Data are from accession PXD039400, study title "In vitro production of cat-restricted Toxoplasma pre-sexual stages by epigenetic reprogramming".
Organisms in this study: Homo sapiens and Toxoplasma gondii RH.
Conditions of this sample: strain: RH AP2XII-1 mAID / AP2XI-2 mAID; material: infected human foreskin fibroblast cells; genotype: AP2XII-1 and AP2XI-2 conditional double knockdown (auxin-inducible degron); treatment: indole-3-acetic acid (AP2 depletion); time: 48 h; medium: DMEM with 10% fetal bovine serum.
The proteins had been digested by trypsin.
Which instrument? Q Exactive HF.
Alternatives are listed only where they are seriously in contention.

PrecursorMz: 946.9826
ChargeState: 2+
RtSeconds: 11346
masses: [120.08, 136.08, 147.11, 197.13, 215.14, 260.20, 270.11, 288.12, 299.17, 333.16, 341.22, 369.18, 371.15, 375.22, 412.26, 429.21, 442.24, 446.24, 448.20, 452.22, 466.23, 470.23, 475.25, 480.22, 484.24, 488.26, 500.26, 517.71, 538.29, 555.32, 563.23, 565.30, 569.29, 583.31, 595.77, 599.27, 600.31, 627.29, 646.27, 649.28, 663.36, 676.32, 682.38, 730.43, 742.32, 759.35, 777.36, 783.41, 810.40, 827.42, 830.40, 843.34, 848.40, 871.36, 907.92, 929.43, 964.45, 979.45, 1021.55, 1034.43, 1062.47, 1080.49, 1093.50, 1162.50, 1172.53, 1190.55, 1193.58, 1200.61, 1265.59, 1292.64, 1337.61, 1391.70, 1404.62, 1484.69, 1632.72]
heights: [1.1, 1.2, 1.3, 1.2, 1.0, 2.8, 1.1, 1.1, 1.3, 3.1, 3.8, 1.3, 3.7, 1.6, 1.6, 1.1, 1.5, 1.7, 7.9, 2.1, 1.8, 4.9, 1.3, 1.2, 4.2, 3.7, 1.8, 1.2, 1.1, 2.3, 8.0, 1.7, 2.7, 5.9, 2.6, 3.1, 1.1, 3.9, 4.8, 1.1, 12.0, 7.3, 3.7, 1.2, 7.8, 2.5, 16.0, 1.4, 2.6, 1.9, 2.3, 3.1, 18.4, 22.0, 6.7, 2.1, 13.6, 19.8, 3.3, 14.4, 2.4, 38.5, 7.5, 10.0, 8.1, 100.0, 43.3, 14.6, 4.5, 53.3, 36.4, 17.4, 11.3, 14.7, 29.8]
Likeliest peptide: ITEGTVVLTMATLDGDEK [near certain, 99%]
Mods: none
Elemental formula: C80H137N19O31S
Precursor mass error: +3.1 ppm
Explained intensity: 39%
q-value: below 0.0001
Observed mass: 1891.951 Da
Assigned peaks: y1 = 147.11 | b2-H2O = 197.13 | b2 = 215.14 | int TEG-H2O = 270.11 | int TEG = 288.12 | y4 = 448.20 | b5-H2O = 484.24 | y5 = 563.23 | b6-H2O = 583.31 | y6 = 676.32 | b7-H2O = 682.38 | y7-H2O = 759.35 | y7 = 777.36 | y8-H2O = 830.40 | y8 = 848.40 | y9 = 979.45 | y10-H2O = 1062.47 | y10 = 1080.49 | y11 = 1193.58 | y12 = 1292.64 | y13 = 1391.70